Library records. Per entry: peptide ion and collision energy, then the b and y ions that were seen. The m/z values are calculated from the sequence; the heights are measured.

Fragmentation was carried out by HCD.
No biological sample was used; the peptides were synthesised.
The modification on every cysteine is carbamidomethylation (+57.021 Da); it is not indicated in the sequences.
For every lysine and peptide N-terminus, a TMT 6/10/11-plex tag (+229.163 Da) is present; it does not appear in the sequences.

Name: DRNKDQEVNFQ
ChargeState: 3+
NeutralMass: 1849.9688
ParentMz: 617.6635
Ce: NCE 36
mz  height  ion
779.42  100  b9++
544.32  71  b5++
672.87  54  b7++
147.08  32  y1+
722.40  20  b8++
294.14  17  y2+
608.35  8  b6++
345.20  7  b1+
852.96  6  b10++
486.80  4  b4++
753.90  4  y10++
251.15  2  b2++
408.19  2  y3+
501.30  2  b2+
308.17  1  b3++
615.34  1  b3+
1087.63  1  b5+
//

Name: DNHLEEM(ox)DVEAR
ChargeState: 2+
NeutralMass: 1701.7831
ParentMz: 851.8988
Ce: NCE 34
mz  height  ion
474.27  100  y4+
246.16  92  y2+
345.20  54  b1+
596.30  38  b3+
175.12  31  y1+
709.38  31  b4+
838.43  31  b5+
459.24  23  b2+
967.47  23  b6+
615.27  15  b8++
375.20  8  y3+
484.24  8  b6++
729.32  8  b10++
736.33  8  y6+
865.37  8  y7+
994.41  8  y8+
1229.53  8  b8+
//

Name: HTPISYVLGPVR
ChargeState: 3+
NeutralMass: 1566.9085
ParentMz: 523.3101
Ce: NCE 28
mz  height  ion
541.35  100  y5+
428.26  88  y4+
464.76  37  b6++
890.51  32  y8+
640.41  30  y6+
339.71  29  b4++
383.23  27  b5++
468.28  25  b2+
514.29  23  b7++
371.24  15  y3+
765.45  14  b5+
928.51  14  b6+
803.48  13  y7+
678.41  10  b4+
367.23  7  b1+
1027.58  6  b7+
175.12  5  y1+
234.64  3  b2++
271.18  3  y5++
550.83  3  y10++
570.83  3  b8++
186.12  2  y3++
283.17  2  b3++
320.71  2  y6++
1003.59  2  y9+
599.35  1  b9++
//

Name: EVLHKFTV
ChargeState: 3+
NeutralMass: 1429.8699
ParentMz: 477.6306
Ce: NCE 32
mz  height  ion
354.72  100  b4++
571.37  86  b3+
110.07  84  imm H
533.34  56  b5++
458.28  42  b2+
723.46  18  y4+
219.13  12  y2+
359.21  12  b1+
430.76  12  y5++
606.88  6  b6++
366.20  4  y3+
860.52  4  y5+
708.42  2  b4+
//

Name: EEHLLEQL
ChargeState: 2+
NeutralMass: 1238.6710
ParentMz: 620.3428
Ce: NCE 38
mz  height  ion
625.31  100  b3+
369.70  48  b4++
488.26  33  b2+
738.40  31  b4+
490.77  17  b6++
426.24  14  b5++
851.48  10  b5+
359.21  7  b1+
980.53  6  b6+
260.16  5  y2+
132.10  4  y1+
554.80  3  b7++
//

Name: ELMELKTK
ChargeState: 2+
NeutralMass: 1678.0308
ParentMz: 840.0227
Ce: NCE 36
mz  height  ion
359.21  100  b1+
732.38  82  b4+
1320.83  77  y7+
834.58  76  y3+
376.28  71  y1+
472.30  67  b2+
947.67  58  y4+
1076.71  58  y5+
1202.72  55  b6+
1207.75  55  y6+
845.46  50  b5+
603.34  44  b3+
477.32  37  y2+
660.92  32  y7++
601.86  30  b6++
1303.77  29  b7+
652.39  25  b7++
538.86  21  y5++
//